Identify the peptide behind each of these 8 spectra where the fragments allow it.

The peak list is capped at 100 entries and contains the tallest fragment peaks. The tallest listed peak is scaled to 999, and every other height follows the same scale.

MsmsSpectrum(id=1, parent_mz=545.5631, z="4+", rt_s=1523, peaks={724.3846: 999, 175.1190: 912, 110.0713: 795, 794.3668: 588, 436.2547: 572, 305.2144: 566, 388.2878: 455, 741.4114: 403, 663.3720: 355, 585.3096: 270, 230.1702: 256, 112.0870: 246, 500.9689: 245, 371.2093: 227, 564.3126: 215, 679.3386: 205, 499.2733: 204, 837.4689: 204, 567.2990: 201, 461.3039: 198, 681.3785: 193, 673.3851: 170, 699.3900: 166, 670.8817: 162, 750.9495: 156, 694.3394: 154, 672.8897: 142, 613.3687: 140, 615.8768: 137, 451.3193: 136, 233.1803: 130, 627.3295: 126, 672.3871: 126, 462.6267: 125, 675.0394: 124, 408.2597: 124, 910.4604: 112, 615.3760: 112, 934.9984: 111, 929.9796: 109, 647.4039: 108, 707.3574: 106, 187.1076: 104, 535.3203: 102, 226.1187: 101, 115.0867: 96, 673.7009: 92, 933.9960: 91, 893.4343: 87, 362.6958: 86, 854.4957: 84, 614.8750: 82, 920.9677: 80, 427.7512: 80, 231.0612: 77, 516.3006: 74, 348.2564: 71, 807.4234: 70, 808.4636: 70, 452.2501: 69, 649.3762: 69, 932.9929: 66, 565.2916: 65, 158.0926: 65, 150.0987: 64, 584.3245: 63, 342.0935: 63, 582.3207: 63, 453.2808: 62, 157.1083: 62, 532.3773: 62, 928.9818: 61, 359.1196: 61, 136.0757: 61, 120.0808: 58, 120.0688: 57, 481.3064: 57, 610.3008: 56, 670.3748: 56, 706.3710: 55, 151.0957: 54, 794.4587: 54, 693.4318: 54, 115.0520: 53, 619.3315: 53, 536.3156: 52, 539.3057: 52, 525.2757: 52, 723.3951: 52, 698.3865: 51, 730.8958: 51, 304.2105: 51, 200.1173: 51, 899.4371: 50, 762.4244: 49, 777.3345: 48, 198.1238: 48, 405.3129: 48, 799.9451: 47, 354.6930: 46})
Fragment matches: 175.12 is y1 | 516.30 is y4 | 741.41 is y6 | 371.21 is y6(2+) | 854.50 is y7 | 427.75 is y7(2+) | 693.43 is y9(2+) | 462.63 is y9(3+) | 750.95 is y10(2+) | 500.97 is y10(3+) | 808.46 is y11(2+) | 539.31 is y11(3+) | 436.25 is b1 | 564.31 is b2 | 679.34 is b3 | 794.37 is b4 | 893.43 is b5 | 663.37 is b6(2+) | 157.11 is y1-H2O | 158.09 is y1-NH3 | 499.27 is y4-NH3 | 627.33 is y5-NH3 | 724.38 is y6-NH3 | 362.70 is y6-NH3(2+) | 837.47 is y7-NH3 | 799.95 is y11-NH3(2+) | 777.33 is b4-NH3 | 408.26 is a1 | 536.32 is a2 | 198.12 is int. PQ-CO | 226.12 is int. PQ | 231.06 is int. N[+0.9840]D | 359.12 is int. QN[+0.9840]D | 532.38 is int. VK[+304.2071] | 567.30 is int. PQGQR | 647.40 is int. DVK[+304.2071] | 112.09 is immonium R-NH3 | 305.21 is whole tag
ID: [+304.2071]-MQN[+0.9840]DVK[+304.2071]LPQGQRR
P(correct): 98%
Alternatives: none close
Elemental formula: C80[13C]14H161N25[15N]4O27S
Mass error: +2.0 ppm
Bonds covered: 9 of 12
Source protein: Mitochondrial dicarboxylate carrier (SLC25A10, Q9UBX3)

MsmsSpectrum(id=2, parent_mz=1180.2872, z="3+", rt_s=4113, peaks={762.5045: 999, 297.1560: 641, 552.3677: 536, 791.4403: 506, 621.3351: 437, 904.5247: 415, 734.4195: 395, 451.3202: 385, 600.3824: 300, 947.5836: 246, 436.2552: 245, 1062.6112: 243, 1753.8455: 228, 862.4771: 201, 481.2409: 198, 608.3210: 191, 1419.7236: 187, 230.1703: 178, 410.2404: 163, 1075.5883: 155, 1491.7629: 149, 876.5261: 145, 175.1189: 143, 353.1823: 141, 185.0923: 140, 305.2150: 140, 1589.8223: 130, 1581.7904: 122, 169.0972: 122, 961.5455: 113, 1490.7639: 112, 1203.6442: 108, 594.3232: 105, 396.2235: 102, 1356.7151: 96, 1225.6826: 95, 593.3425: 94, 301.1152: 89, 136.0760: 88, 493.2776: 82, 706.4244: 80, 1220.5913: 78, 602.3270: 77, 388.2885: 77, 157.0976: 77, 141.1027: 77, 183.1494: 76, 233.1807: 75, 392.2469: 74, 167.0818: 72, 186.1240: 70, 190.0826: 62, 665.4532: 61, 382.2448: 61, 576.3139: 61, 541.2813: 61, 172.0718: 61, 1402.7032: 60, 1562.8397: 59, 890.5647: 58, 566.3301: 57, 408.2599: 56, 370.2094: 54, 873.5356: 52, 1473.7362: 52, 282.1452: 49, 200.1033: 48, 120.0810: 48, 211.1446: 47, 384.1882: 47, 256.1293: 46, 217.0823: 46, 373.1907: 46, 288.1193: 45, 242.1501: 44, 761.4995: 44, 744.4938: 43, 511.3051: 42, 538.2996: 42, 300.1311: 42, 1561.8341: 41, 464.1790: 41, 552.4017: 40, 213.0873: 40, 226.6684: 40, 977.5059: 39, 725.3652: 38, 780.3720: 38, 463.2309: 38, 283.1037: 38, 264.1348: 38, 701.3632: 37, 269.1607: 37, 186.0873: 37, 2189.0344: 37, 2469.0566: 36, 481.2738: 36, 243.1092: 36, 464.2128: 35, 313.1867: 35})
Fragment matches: 451.32 is y1 | 552.37 is y2 | 665.45 is y3 | 762.50 is y4 | 890.56 is y5 | 947.58 is y6 | 1062.61 is y7 | 1225.68 is y8 | 1356.72 is y9 | 436.26 is b1 | 493.28 is b2 | 621.34 is b3 | 734.42 is b4 | 791.44 is b5 | 904.52 is b6 | 961.55 is b7 | 1075.59 is b8 | 1203.64 is b9 | 1419.72 is b11 | 1490.76 is b12 | 1589.82 is b13 | 744.49 is y4-H2O | 873.54 is y5-NH3 | 1402.70 is b11-NH3 | 1473.74 is b12-NH3 | 408.26 is a1 | 593.34 is a3 | 706.42 is a4 | 876.53 is a6 | 1561.83 is a13 | 141.10 is int. PA-CO | 157.10 is int. PS-CO | 167.08 is int. PS-H2O | 169.10 is int. PA | 172.07 is int. GN | 183.15 is int. PI-CO | 185.09 is int. PS | 186.09 is int. GQ | 200.10 is int. AQ | 211.14 is int. PI | 217.08 is int. TD | 242.15 is int. QL | 243.11 is int. NQ | 256.13 is int. SPA | 264.13 is int. PSP-H2O | 282.15 is int. PSP | 288.12 is int. TDA | 297.16 is int. PAQ | 300.13 is int. GNQ | 301.12 is int. N[+0.9840]GQ | 313.19 is int. AQI | 353.18 is int. PSPA | 373.19 is int. QIM | 384.19 is int. SPAQ | 396.22 is int. GQPI | 410.24 is int. PAQI | 464.18 is int. YN[+0.9840]GQ | 481.24 is int. PSPAQ | 541.28 is int. PAQIM | 594.32 is int. PSPAQI | 136.08 is immonium Y | 305.22 is whole tag | 1491.76 is b12 M+1 | 1562.84 is a13 M+1
ID: [+304.2071]-MGQLGLGNQTDAVPSPAQIMYN[+0.9840]GQPITK[+304.2071]
P(correct): 99%
Alternatives: none close
Elemental formula: C142[13C]14H254N36[15N]4O48S2
Mass error: -1.7 ppm
Bonds covered: 21 of 27
Source protein: Protein RCC2 (RCC2, Q9P258)

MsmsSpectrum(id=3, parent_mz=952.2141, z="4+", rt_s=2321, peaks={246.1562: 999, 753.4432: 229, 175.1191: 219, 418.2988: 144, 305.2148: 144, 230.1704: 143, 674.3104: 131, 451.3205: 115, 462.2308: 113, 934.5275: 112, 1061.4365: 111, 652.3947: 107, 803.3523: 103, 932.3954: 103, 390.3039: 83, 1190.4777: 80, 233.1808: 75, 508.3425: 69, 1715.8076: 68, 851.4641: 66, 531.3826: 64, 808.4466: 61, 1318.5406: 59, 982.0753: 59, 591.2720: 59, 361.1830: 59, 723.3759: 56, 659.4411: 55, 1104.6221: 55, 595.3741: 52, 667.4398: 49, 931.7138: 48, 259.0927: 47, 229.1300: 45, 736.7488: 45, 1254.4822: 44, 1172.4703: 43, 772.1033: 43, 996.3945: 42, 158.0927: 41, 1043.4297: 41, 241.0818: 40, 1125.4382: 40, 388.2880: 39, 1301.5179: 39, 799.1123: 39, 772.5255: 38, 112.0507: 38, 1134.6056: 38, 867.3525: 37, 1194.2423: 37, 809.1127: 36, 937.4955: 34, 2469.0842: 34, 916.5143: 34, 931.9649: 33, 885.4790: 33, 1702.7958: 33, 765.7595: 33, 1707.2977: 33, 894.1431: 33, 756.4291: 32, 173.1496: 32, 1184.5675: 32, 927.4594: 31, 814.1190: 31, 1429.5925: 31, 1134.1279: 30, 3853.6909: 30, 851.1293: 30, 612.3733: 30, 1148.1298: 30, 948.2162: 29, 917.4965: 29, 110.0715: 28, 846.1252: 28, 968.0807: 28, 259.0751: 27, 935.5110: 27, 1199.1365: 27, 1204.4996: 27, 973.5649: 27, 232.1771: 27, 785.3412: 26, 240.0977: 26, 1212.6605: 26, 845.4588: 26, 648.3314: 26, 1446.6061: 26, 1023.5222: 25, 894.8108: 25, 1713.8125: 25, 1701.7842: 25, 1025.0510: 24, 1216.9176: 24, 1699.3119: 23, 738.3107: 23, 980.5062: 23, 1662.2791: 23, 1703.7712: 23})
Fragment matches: 175.12 is y1 | 246.16 is y2 | 361.18 is y3 | 462.23 is y4 | 591.27 is y5 | 738.31 is y6 | 867.35 is y7 | 996.39 is y8 | 1125.44 is y9 | 1254.48 is y10 | 1301.52 is y21(2+) | 418.30 is b1 | 531.38 is b2 | 659.44 is b3 | 772.53 is b4 | 667.44 is b6(2+) | 982.08 is b11(2+) | 1104.62 is b13(2+) | 736.75 is b13(3+) | 1148.13 is b14(2+) | 765.76 is b14(3+) | 1212.66 is b15(2+) | 851.46 is b16(3+) | 937.50 is b18(3+) | 980.51 is b19(3+) | 1023.52 is b20(3+) | 158.09 is y1-NH3 | 229.13 is y2-NH3 | 674.31 is y6-CH4SO | 803.35 is y7-CH4SO | 932.40 is y8-CH4SO | 1061.44 is y9-CH4SO | 1190.48 is y10-CH4SO | 1318.54 is y11-CH4SO | 973.56 is b11-NH3(2+) | 390.30 is a1 | 241.08 is int. EE-H2O | 259.09 is int. EE | 305.21 is whole tag
ID: [+304.2071]-ILQLK[+304.2071]ESRQEEMNSQ[+0.9840]QEEEEM[+15.9949]ETDAR
P(correct): 60%
Alternatives: [+304.2071]-ILQLK[+304.2071]ESRQEEMNSQQEEEEM[+15.9949]ETDAR via the M+1 peak - 25%; [+304.2071]-ILQLK[+304.2071]ESRQEEMNSQQ[+0.9840]EEEEM[+15.9949]ETDAR - 10%
Source protein: Splicing factor 3B subunit 2 (SF3B2, Q13435)

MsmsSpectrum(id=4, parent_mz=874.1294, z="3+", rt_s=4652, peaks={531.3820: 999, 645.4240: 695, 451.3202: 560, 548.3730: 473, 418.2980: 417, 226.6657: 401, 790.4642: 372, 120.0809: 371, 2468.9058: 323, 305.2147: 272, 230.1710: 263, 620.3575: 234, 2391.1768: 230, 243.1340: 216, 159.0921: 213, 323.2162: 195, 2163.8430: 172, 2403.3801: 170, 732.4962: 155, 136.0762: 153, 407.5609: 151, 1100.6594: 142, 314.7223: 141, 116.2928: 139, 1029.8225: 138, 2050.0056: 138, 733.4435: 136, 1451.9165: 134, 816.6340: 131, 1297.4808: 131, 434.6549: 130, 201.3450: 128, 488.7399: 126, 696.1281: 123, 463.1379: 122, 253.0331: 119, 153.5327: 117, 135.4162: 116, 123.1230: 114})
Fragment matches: 451.32 is y1 | 548.37 is y2 | 645.42 is y3 | 323.22 is y3(2+) | 418.30 is b1 | 531.38 is b2 | 120.08 is immonium F | 136.08 is immonium Y | 159.09 is immonium W | 305.21 is whole tag
ID: [+304.2071]-LIPYTSVEDFDWCTPPK[+304.2071] via the M+1 peak
P(correct): 80%
Alternatives: none close

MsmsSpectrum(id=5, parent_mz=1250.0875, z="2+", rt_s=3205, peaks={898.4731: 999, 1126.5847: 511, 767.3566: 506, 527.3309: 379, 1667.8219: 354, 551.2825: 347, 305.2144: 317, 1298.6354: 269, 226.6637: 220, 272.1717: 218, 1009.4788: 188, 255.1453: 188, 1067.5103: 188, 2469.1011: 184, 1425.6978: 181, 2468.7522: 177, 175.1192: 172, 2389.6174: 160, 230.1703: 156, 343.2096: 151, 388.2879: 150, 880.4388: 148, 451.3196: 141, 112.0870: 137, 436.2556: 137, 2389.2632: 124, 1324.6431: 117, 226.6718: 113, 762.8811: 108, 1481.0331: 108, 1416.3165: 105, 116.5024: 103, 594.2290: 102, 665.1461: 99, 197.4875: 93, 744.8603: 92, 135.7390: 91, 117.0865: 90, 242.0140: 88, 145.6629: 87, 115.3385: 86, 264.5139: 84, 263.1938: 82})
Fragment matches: 175.12 is y1 | 272.17 is y2 | 343.21 is y3 | 527.33 is y5 | 898.47 is y9 | 1126.58 is y11 | 436.26 is b1 | 551.28 is b2 | 767.36 is b4 | 880.44 is b5 | 1009.48 is b6 | 255.15 is y2-NH3 | 1324.64 is y13-CH4SO | 1425.70 is y14-CH4SO | 1667.82 is y16-CH4SO | 112.09 is immonium R-NH3 | 305.21 is whole tag
ID: [+304.2071]-MDTDLETM[+15.9949]DLDQGGEALAPR via the M+1 peak
P(correct): 99%
Alternatives: none close
Elemental formula: C96[13C]7H169N25[15N]2O40S2
Bonds covered: 11 of 19
Source protein: U5 small nuclear ribonucleoprotein 200 kDa helicase (SNRNP200, O75643)

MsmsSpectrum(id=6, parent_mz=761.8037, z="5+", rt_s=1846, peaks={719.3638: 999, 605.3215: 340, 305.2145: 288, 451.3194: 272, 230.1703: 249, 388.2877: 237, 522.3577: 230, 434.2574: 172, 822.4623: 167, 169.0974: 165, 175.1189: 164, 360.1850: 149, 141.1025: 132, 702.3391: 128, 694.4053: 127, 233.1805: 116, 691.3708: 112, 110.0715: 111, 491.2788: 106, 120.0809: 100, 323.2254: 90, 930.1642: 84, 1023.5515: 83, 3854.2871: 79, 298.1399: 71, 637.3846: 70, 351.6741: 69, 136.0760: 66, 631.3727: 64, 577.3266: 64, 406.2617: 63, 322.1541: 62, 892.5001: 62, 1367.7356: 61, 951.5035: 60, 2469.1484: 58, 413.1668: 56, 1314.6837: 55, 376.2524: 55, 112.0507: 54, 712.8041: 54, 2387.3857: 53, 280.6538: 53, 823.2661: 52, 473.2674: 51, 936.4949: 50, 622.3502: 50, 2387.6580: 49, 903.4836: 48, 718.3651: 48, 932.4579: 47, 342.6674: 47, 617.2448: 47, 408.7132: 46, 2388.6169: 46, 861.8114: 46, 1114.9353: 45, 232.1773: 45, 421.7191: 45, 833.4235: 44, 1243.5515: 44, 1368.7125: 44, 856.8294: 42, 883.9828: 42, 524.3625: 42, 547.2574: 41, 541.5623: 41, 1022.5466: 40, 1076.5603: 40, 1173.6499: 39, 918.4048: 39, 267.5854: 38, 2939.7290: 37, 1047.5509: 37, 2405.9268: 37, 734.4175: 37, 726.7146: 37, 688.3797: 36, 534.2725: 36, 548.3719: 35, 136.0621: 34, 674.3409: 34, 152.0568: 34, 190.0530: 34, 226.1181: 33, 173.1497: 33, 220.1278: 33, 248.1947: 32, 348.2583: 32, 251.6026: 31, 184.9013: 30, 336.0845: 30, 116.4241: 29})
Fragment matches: 451.32 is y1 | 522.36 is y2 | 637.38 is y3 | 694.41 is y4 | 822.46 is y6 | 951.50 is y7 | 1022.55 is y8 | 434.26 is b1 | 491.28 is b2 | 605.32 is b3 | 719.36 is b4 | 473.27 is b2-H2O | 702.34 is b4-NH3 | 406.26 is a1 | 577.33 is a3 | 691.37 is a4 | 298.14 is int. PAE | 305.21 is whole tag | 1023.55 is y8 M+1
ID: [+304.2071]-EGNNPAENGDAK[+304.2071]TDQAQK[+304.2071]AEGAGDAK[+304.2071] via the M+2 peak
P(correct): 50%
Alternatives: [+304.2071]-EGNNPAEN[+0.9840]GDAK[+304.2071]TDQAQK[+304.2071]AEGAGDAK[+304.2071] via the M+1 peak - 30%
The extra dalton could be deamidation or an isotope peak.
Source protein: Non-histone chromosomal protein HMG-17 (HMGN2, P05204)

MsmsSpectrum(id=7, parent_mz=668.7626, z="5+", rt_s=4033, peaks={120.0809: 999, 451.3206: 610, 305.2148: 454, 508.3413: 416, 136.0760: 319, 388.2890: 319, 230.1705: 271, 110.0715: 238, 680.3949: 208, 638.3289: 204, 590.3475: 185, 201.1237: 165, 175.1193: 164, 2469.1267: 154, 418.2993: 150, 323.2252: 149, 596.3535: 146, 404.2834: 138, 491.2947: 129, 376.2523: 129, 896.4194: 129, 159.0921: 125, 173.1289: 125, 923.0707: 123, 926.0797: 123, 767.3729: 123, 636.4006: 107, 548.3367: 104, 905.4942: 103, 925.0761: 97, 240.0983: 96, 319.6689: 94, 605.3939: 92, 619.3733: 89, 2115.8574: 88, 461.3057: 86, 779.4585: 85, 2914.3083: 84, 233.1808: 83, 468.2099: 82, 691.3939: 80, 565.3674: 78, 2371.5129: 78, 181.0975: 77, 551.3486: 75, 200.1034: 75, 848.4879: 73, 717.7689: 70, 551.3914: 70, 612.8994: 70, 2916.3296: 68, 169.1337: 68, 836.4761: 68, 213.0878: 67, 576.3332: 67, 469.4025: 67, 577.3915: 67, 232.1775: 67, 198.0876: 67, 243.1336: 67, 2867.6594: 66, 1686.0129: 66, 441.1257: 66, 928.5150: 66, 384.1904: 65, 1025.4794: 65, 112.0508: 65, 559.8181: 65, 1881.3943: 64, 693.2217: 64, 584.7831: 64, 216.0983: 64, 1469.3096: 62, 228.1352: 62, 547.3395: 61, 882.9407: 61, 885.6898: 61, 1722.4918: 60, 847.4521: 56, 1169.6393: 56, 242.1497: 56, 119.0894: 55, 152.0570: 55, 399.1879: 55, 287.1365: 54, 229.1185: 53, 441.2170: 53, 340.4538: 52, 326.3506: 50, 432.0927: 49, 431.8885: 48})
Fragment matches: 451.32 is y1 | 508.34 is y2 | 636.40 is y3 | 491.29 is b1 | 638.33 is b2 | 767.37 is b3 | 896.42 is b4 | 619.37 is y3-NH3 | 287.14 is int. AQS | 120.08 is immonium F | 159.09 is immonium W | 305.21 is whole tag
ID: [+304.2071]-WM[+15.9949]EEQAQSLIDK[+304.2071]TTAAFQQGK[+304.2071] via the M+1 peak
P(correct): 85%
Alternatives: none close
Elemental formula: C129[13C]21H239N31[15N]6O45S
Bonds covered: 7 of 20
Source protein: U1 small nuclear ribonucleoprotein C (SNRPC, P09234)

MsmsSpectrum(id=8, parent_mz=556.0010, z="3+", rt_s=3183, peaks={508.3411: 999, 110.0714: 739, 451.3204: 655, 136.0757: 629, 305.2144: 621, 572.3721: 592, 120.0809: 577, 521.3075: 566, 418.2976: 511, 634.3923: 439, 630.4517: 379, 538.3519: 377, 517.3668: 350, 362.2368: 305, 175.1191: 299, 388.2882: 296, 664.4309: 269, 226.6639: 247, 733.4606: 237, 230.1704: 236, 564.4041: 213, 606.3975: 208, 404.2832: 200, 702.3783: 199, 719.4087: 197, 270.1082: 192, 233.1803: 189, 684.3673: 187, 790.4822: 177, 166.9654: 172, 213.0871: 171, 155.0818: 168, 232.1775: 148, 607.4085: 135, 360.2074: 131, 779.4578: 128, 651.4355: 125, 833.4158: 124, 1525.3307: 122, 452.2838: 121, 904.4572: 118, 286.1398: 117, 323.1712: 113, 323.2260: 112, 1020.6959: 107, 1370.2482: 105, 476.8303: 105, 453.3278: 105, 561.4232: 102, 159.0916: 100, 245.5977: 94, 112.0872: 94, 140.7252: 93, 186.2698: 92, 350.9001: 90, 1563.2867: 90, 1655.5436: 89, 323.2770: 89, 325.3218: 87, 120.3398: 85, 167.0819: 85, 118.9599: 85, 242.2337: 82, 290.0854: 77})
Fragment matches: 451.32 is y1 | 508.34 is y2 | 607.41 is y3 | 664.43 is y4 | 779.46 is y5 | 418.30 is b1 | 521.31 is b2 | 634.39 is b3 | 733.46 is b4 | 790.48 is b5 | 606.40 is a3 | 270.11 is int. GPN[+0.9840] | 305.21 is whole tag
ID: [+304.2071]-ICIVGPN[+0.9840]GVGK[+304.2071]
P(correct): 90%
Alternatives: none close
Elemental formula: C62[13C]14H130N14[15N]4O20S
Mass error: +1.9 ppm
Bonds covered: 10 of 10
Source protein: ATP-binding cassette sub-family F member 1 (ABCF1, Q8NE71)

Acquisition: Sample origin: Homo sapiens. Sample details: strain: LNCaP; material: nuclear lysate. Cleaved with trypsin. For these measurements the instrument was Orbitrap Exploris 480 and fragmentation was done by HCD.